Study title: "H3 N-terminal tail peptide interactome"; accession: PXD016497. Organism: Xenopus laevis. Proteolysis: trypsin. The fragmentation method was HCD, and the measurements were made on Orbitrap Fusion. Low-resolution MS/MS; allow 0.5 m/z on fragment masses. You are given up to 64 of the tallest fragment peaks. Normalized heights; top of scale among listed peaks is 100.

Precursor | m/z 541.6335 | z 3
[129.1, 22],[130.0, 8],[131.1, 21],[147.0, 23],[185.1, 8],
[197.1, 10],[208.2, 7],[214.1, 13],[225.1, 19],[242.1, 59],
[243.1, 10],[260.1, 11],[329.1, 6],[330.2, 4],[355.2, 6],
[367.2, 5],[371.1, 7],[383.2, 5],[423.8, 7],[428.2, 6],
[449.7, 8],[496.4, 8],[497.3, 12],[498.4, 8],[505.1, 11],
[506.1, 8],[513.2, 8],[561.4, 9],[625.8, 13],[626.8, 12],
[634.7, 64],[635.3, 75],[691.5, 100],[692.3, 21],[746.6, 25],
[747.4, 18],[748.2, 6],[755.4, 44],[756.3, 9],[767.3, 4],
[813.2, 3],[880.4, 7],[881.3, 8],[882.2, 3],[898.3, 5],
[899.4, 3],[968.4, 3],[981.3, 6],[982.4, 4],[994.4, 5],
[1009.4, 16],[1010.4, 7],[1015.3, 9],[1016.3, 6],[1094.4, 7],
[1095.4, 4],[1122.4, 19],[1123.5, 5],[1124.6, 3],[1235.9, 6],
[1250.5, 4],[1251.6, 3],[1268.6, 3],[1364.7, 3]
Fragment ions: {"147.0": "y(1)", "260.1": "y(2)", "131.1": "y(2)^2", "1015.3": "y(9)", "1268.6": "y(11)", "635.3": "y(11)^2", "423.8": "y(11)^3", "691.5": "y(12)^2", "755.4": "y(13)^2", "242.1": "b(2)", "355.2": "b(3)", "561.4": "b(10)^2", "129.1": "y(1)-H2O", "371.1": "y(3)-NH3", "625.8": "y(11)-H2O^2", "1364.7": "y(12)-NH3", "225.1": "b(2)-NH3", "214.1": "a(2)", "1016.3": "y(9)+i"}
First choice: IQIPRPEEASNQIK, 99%
Explained intensity: 52% | Backbone bonds with an ion: 7 of 13